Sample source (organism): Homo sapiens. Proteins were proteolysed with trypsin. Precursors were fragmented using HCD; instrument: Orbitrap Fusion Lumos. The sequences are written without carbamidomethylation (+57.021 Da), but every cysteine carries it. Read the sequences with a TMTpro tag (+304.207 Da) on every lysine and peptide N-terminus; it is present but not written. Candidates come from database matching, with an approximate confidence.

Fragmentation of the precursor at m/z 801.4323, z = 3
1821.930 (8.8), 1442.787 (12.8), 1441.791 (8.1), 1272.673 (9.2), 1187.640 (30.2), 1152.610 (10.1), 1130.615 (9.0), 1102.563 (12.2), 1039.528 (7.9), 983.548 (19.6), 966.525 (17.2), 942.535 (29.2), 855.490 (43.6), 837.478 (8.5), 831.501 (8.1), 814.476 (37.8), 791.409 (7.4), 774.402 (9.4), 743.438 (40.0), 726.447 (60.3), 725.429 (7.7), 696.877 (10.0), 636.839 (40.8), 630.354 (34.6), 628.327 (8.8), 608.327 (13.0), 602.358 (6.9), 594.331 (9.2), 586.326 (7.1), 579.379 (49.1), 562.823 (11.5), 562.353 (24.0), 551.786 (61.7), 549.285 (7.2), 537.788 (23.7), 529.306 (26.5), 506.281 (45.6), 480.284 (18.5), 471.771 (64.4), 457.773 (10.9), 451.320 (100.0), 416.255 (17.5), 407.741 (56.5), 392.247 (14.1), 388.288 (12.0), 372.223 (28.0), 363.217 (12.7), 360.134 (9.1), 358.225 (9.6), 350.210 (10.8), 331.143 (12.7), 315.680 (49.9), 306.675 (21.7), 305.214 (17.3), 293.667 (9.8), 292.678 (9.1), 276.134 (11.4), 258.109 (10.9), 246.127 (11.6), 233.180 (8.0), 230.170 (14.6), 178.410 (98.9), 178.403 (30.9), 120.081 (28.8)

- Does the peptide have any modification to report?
  Modifications to report: none.

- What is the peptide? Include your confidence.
  SHTLAQCLGFQEFQK
Conf.: confident

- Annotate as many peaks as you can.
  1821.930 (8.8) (unassigned), 1442.787 (12.8) (unassigned), 1441.791 (8.1) (unassigned), 1272.673 (9.2) (b9), 1187.640 (30.2) (y7), 1152.610 (10.1) (unassigned), 1130.615 (9.0) (y6), 1102.563 (12.2) (b7), 1039.528 (7.9) (unassigned), 983.548 (19.6) (y5), 966.525 (17.2) (y5-NH3), 942.535 (29.2) (b6), 855.490 (43.6) (y4), 837.478 (8.5) (y4-H2O), 831.501 (8.1) (unassigned), 814.476 (37.8) (b5), 791.409 (7.4) (unassigned), 774.402 (9.4) (b11^2), 743.438 (40.0) (b4), 726.447 (60.3) (y3), 725.429 (7.7) (b4-H2O), 696.877 (10.0) (unassigned), 636.839 (40.8) (b9^2), 630.354 (34.6) (b3), 628.327 (8.8) (b9-NH3^2), 608.327 (13.0) (b8^2), 602.358 (6.9) (a3), 594.331 (9.2) (unassigned), 586.326 (7.1) (unassigned), 579.379 (49.1) (y2), 562.823 (11.5) (unassigned), 562.353 (24.0) (y2-NH3), 551.786 (61.7) (b7^2), 549.285 (7.2) (unassigned), 537.788 (23.7) (unassigned), 529.306 (26.5) (b2), 506.281 (45.6) (unassigned), 480.284 (18.5) (unassigned), 471.771 (64.4) (b6^2), 457.773 (10.9) (unassigned), 451.320 (100.0) (y1), 416.255 (17.5) (unassigned), 407.741 (56.5) (b5^2), 392.247 (14.1) (b1), 388.288 (12.0) (unassigned), 372.223 (28.0) (b4^2), 363.217 (12.7) (b4-H2O^2), 360.134 (9.1) (internal AQC), 358.225 (9.6) (unassigned), 350.210 (10.8) (unassigned), 331.143 (12.7) (internal CLG), 315.680 (49.9) (b3^2), 306.675 (21.7) (b3-H2O^2), 305.214 (17.3) (whole tag), 293.667 (9.8) (unassigned), 292.678 (9.1) (unassigned), 276.134 (11.4) (internal FQ), 258.109 (10.9) (internal QE), 246.127 (11.6) (unassigned), 233.180 (8.0) (unassigned), 230.170 (14.6) (unassigned), 178.410 (98.9) (unassigned), 178.403 (30.9) (unassigned), 120.081 (28.8) (imm F)

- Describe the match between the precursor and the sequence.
  By calculation the m/z is 801.4309, which means an error of +1.7 ppm.